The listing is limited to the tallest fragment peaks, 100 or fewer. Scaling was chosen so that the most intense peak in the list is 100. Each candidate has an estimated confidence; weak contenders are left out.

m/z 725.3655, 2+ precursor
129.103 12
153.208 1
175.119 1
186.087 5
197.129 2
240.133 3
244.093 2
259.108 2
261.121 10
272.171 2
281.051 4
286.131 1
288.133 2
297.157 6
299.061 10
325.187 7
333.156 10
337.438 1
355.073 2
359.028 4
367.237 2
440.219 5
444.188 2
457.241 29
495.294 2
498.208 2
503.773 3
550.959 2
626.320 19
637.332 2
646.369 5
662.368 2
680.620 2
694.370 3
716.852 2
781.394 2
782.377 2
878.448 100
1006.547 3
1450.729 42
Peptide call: [Gln->pyro-Glu]-QFGQKPSGGPGGPPR (prob. 99%)
Modifications: cyclisation to pyroglutamate on the N-terminus; Elemental formula: C64H96N20O19; Error: +0.3 ppm; Intensity explained: 42%; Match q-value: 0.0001; Organism: Trichoplusia ni; Neutral mass: 1448.716 Da
Explained peaks: 175.12 y1, 272.17 y2, 637.33 y7, 694.37 y8, 781.39 y9, 878.45 y10, 1006.55 y11, 503.77 y11++, 259.11 b2, 444.19 b4, 288.13 a3, 716.85 precursor-NH3++, 333.16 int FGQ

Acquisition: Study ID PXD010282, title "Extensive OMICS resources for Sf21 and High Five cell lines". Species in the dataset: Spodoptera frugiperda and Trichoplusia ni. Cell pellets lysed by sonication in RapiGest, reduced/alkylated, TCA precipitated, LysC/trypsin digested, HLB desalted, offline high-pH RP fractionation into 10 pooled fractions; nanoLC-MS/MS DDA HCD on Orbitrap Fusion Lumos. Sample details: strain: High Five; material: cells; extract: tryptic peptides, high pH reversed-phase prefractionated; method: MaxQuant Andromeda peak list, HCD FTMS. The protease here was trypsin. Fragments with a clear isotope pattern were recalculated as singly charged ions.